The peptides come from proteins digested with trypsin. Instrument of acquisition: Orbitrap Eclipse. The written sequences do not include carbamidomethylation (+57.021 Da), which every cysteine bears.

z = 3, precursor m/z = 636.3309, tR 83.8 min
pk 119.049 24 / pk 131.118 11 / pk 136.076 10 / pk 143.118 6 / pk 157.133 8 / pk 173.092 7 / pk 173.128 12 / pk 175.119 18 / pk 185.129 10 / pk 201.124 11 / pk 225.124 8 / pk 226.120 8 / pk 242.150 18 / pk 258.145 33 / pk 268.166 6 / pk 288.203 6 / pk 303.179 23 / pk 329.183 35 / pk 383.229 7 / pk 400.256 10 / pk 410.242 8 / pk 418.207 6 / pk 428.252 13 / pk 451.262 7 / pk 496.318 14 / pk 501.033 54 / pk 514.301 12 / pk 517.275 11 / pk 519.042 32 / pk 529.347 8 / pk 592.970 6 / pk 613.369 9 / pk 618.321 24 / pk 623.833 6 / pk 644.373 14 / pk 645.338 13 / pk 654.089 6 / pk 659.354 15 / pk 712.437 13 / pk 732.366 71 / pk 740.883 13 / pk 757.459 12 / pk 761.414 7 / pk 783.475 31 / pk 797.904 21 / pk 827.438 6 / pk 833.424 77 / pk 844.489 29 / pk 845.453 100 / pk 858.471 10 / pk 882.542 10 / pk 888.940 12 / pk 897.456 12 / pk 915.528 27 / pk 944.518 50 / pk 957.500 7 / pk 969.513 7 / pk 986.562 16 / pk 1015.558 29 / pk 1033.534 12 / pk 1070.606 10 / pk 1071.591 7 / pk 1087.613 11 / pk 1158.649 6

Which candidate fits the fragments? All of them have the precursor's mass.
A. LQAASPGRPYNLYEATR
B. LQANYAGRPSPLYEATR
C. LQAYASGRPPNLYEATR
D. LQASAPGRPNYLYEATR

(B)
Counting the matched b and y ions gives 5 for A, 10 for B, 5 for C and 5 for D.

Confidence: 99%
What each peak is:
y1: 175.119
y9: 1033.534
y9++: 517.275
y11++: 623.833
y12++: 659.354
y13++: 740.883
y14++: 797.904
y15++: 833.424
y16++: 897.456
b2: 242.150
y13-NH3++: 732.366
y16-NH3++: 888.940
b2-NH3: 225.124
imm(Y): 136.076
Likely also present: LATAASIDLAVAR/2 at m/z 636.37, with b2 185.129, b5 428.252, y5 529.347, y6 644.373, y7 757.459, y8 844.489, y9 915.528, y10 986.562, y11 1087.613, y12 1158.649